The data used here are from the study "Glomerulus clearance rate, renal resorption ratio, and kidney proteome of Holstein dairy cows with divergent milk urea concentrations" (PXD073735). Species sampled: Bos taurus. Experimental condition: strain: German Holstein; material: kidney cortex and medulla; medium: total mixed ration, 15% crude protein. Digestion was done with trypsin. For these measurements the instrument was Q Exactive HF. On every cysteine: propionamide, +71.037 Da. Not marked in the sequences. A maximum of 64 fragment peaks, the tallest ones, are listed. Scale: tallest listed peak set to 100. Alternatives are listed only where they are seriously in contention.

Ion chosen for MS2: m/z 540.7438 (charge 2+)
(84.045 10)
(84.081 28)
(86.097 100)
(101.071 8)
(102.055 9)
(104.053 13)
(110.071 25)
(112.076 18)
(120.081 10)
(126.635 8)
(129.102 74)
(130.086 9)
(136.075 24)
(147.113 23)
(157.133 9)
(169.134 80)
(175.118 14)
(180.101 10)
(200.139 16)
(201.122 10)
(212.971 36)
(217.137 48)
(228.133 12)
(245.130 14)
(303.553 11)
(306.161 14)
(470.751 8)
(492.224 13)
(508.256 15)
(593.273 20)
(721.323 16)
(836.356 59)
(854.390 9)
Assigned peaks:
* 175.118 = y1
* 306.161 = y2
* 492.224 = y4
* 593.273 = y5
* 721.323 = y6
* 836.356 = y7
* 245.130 = b2
* 217.137 = a2
* 84.045 = imm. E-H2O
* 86.097 = imm. L/I
* 101.071 = imm. Q
* 102.055 = imm. E
* 104.053 = imm. M
Best match: LMDQTGEMR
Chance of being right: 99%
Modifications: none
Monoisotopic mass: 1079.4740 Da
Precursor error: -0.8 ppm
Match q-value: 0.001
Precursor neutral mass: 1079.473 Da
Cleavage: one end was not made by the enzyme
Order not fixed by the main ion series: L1-M2, G6-E7